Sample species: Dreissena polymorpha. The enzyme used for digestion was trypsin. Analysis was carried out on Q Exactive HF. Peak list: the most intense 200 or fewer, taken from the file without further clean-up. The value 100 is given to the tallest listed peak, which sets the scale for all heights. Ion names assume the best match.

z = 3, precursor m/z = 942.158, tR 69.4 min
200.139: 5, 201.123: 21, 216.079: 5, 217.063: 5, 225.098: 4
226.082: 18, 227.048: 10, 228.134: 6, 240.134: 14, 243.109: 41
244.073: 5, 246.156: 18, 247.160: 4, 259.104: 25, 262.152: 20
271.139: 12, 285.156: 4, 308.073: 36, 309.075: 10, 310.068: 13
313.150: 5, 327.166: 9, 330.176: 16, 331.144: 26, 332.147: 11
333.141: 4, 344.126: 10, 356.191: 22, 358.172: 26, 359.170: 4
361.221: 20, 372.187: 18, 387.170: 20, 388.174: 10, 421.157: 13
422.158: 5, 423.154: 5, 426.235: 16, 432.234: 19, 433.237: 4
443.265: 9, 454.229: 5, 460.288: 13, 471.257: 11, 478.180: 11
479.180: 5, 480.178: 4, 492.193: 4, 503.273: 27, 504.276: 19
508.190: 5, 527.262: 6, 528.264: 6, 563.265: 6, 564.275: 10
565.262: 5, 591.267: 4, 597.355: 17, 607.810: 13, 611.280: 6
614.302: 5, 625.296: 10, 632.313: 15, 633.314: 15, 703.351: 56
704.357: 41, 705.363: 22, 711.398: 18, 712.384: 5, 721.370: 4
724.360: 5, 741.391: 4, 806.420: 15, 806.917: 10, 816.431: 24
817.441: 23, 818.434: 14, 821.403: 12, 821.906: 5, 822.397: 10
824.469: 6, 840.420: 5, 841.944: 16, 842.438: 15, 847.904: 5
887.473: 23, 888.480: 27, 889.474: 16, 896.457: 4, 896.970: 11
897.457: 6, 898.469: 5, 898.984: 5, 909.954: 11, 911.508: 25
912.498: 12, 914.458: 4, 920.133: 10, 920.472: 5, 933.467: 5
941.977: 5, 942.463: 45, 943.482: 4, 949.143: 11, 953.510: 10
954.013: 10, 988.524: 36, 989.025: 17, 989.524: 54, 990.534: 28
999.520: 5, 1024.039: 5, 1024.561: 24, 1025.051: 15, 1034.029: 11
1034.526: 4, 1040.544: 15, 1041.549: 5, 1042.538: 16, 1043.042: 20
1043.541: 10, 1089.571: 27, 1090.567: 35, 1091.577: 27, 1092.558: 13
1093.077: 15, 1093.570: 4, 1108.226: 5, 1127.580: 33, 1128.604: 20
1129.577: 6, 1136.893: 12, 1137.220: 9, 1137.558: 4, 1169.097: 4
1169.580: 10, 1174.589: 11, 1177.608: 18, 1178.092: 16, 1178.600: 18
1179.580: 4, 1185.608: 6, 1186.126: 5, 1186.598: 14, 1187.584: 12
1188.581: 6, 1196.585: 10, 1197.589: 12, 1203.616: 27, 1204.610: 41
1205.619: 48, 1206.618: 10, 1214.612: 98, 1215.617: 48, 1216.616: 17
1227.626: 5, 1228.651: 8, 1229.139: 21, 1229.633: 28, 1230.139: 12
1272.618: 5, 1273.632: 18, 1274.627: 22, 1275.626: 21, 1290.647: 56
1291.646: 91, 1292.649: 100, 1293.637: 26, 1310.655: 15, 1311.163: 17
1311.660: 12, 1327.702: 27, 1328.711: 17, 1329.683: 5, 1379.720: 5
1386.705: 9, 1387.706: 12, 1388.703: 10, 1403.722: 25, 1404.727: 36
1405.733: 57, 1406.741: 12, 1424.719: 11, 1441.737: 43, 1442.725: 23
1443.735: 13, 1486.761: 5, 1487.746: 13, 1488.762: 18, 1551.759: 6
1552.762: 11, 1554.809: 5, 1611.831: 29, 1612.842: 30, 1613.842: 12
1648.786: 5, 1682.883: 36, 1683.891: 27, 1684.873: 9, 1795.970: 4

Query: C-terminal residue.
R, that is, arginine.

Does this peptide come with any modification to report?
No modifications to list.

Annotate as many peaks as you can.
* 1214.612 = y11
* 1215.617 = y11 iso1
* 1441.737 = y13
* 1682.883 = y16
* 1127.580 = y10
* 1612.842 = y15 iso1
* 1611.831 = y15
* 1327.702 = y12
* 1683.891 = y16 iso1
* 358.172 = SGNV internal
* 911.508 = y8
* 259.104 = SGN internal
* 356.191 = AGLN internal
* 201.123 = b2
* 262.152 = y2
* 1043.042 = y20++ iso1
* 361.221 = y3
* 711.398 = y6
* 1273.632 = b26-NH3++
* 372.187 = b4
* 1177.608 = y23++
* 597.355 = y5
* 1216.616 = y11 iso2
* 1328.711 = y12 iso1
* 841.944 = y16++
* 1042.538 = y20++
* 1310.655 = y12-NH3
* 806.420 = y15++
* 1040.544 = y9
* 240.134 = b3-H2O
* 460.288 = y4
* 607.810 = y11++
* 1311.660 = y12-NH3 iso1
* 271.139 = GNV internal
* 1197.589 = y11-NH3
* 1613.842 = y15 iso2
* 1034.029 = y20-NH3++
* 1424.719 = y13-NH3
* 471.257 = b5
* 1174.589 = b24-NH3++
* 1043.541 = y20++ iso2
* 806.917 = y15++ iso1
* 625.296 = b7-NH3
* 1196.585 = b13-NH3
* 443.265 = y4-NH3
* 824.469 = y7
* 1554.809 = y14
* 724.360 = b8-NH3
* 454.229 = b5-NH3
* 1041.549 = y9 iso1
* 1034.526 = y20-NH3++ iso1
* 1169.097 = y23-NH3++
* 285.156 = GLN internal
* 1795.970 = y17
* 721.370 = y13++
* 741.391 = b8

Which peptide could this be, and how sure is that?
ISGNVGNVSNSIAGLNISSESLNHVVSR, probability 99%
Looks chimeric with: AVC[Carbamidomethyl]M[Oxidation]LSNTTAIAEAWAR, 2+, precursor 940.96. Ions: y2 246.156, b3 331.144, y3 432.234, b4 478.180, y4 503.273, b5 591.267, y5 632.313, y6 703.351, y7 816.431, y8 887.473, y9 988.524, y10 1089.571, y11 1203.616, y12 1290.647, y13 1403.722